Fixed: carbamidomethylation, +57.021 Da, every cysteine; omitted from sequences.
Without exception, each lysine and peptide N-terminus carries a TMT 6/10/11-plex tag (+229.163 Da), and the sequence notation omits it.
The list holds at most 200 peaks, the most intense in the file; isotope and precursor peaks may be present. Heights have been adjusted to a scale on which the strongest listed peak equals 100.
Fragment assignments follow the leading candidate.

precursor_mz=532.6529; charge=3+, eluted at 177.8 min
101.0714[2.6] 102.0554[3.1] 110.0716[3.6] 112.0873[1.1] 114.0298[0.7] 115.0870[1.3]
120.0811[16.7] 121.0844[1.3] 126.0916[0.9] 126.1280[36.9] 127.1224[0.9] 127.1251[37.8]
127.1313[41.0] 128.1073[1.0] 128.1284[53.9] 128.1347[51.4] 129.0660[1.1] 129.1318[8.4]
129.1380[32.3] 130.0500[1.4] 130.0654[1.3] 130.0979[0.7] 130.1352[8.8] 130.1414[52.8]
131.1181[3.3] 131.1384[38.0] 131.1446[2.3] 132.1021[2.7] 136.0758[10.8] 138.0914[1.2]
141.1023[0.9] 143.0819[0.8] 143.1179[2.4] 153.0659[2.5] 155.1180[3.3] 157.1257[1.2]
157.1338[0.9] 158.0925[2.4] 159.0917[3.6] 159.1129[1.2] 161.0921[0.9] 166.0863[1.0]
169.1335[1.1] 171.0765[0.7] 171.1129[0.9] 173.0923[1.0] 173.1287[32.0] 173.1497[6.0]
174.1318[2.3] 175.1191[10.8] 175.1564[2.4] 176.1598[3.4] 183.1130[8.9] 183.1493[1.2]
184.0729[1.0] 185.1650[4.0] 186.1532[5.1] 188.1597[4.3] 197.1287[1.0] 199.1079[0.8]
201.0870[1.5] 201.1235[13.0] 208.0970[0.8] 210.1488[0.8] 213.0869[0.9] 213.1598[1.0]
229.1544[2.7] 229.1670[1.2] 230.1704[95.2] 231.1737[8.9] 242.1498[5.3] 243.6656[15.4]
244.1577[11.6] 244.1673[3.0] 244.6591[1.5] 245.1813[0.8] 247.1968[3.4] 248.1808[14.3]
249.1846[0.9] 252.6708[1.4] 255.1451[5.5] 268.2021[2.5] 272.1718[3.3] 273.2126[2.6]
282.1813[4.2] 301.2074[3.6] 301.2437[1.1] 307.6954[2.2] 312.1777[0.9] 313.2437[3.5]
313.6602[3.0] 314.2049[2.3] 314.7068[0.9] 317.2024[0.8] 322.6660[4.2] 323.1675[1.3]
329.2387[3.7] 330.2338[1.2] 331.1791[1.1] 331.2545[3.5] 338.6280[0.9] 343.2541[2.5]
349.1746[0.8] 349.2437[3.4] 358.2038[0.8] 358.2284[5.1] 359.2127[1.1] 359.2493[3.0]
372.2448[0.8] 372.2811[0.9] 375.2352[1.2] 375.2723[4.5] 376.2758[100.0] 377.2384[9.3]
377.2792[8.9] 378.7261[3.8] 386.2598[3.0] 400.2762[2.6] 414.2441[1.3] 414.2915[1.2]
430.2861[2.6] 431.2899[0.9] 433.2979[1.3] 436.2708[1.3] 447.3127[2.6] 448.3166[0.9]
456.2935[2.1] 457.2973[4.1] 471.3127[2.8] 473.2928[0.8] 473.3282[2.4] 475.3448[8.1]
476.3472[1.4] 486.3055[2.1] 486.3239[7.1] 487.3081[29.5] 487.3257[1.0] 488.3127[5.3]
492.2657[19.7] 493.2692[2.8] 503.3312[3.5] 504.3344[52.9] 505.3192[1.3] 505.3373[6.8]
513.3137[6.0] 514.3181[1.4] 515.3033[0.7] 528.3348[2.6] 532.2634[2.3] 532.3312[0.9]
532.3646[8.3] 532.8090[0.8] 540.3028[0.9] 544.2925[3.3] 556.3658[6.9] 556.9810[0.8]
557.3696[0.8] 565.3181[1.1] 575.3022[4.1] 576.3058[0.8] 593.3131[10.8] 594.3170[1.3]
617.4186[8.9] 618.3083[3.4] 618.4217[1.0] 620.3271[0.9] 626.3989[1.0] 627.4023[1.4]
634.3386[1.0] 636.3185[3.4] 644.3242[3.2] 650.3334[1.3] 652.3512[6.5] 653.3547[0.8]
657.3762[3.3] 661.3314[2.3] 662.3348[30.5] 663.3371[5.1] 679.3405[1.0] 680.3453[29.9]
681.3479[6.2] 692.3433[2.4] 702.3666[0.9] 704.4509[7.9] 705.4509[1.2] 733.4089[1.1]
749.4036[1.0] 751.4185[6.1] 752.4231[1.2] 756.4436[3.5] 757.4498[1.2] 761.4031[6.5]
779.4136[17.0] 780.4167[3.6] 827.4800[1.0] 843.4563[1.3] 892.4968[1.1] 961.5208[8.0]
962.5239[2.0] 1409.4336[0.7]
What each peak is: 376.2758 y1 | 504.3344 y2 | 252.6708 y2^2+ | 617.4186 y3 | 704.4509 y4 | 377.2384 b1 | 492.2657 b2 | 593.3131 b3 | 680.3453 b4 | 779.4136 b5 | 892.4968 b6 | 359.2493 y1-NH3 | 486.3239 y2-H2O | 487.3081 y2-NH3 | 244.1577 y2-NH3^2+ | 575.3022 b3-H2O | 662.3348 b4-H2O | 761.4031 b5-H2O | 961.5208 b7-H2O | 349.2437 a1 | 565.3181 a3 | 652.3512 a4 | 751.4185 a5 | 173.1287 LS-CO internal | 183.1130 LS-H2O internal | 185.1650 VL-CO internal | 201.1235 LS internal | 213.1598 VL internal | 242.1498 LQ internal | 314.2049 LSL internal | 101.0714 Imm-Q | 120.0811 Imm-F | 230.1704 cleaved tag | 126.1280 tag reporter | 127.1224 tag reporter | 127.1251 tag reporter | 127.1313 tag reporter | 128.1284 tag reporter | 128.1347 tag reporter | 129.1318 tag reporter | 129.1380 tag reporter | 130.1352 tag reporter | 130.1414 tag reporter | 131.1384 tag reporter | 131.1446 tag reporter | 121.0844 Imm-F iso1 | 174.1318 LS-CO internal iso1 | 231.1737 cleaved tag iso1 | 244.6591 y2-NH3^2+ iso1 | 377.2792 y1 iso1 | 487.3257 y2-H2O iso1 | 488.3127 y2-NH3 iso1 | 493.2692 b2 iso1 | 505.3373 y2 iso1 | 576.3058 b3-H2O iso1 | 594.3170 b3 iso1 | 618.4217 y3 iso1 | 653.3547 a4 iso1 | 663.3371 b4-H2O iso1 | 681.3479 b4 iso1 | 705.4509 y4 iso1 | 752.4231 a5 iso1 | 780.4167 b5 iso1 | 962.5239 b7-H2O iso1
Sequences that fit: {"FDTSVLSLQK": "very strong"}
Mods: only the fixed ones
Intensity explained: 75%
Bonds covered: 9 of 9
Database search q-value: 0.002
Protein: Flavin-containing monooxygenase (EMIHUDRAFT_413815, R1CZQ0)
Residues: 115-124
Observed mass: 1594.937 Da
Order taken from the database: none

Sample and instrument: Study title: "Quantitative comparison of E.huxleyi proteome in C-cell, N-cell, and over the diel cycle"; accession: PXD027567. Sample organism: Emiliania huxleyi. Proteins were proteolysed with trypsin. Mass spectrometer Q Exactive HF, fragmentation HCD.